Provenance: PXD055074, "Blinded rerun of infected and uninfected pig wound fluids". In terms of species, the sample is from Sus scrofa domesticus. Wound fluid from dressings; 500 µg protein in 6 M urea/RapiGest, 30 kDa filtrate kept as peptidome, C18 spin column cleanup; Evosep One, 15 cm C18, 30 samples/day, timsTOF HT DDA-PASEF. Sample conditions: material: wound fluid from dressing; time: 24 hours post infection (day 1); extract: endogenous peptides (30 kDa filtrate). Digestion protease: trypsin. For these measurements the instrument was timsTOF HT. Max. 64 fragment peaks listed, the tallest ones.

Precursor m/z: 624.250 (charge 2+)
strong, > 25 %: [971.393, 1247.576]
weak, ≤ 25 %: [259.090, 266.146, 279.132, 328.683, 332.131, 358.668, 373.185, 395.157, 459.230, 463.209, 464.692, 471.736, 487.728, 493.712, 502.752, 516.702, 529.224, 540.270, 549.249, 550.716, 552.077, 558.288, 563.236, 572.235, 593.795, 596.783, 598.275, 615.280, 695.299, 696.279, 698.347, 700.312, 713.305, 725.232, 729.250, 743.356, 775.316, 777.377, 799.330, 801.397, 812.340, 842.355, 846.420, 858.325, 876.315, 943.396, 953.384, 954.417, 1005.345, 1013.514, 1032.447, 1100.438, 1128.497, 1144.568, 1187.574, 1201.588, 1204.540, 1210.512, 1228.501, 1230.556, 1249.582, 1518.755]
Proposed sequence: KNEPEDEEEE (0.99)
PTMs: none
Monoisotopic mass: 1246.4837 Da
Bond coverage: 7 of 9
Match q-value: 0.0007
Annotation:
259.090: y2-H2O+
550.716: b9++
598.275: b5+
695.299: b6-H2O+
696.279: b6-NH3+
713.305: b6+
729.250: int(PEDEEE)
842.355: b7+
876.315: y7+
943.396: a8+
953.384: b8-H2O+
971.393: b8+
1005.345: y8+
1100.438: b9+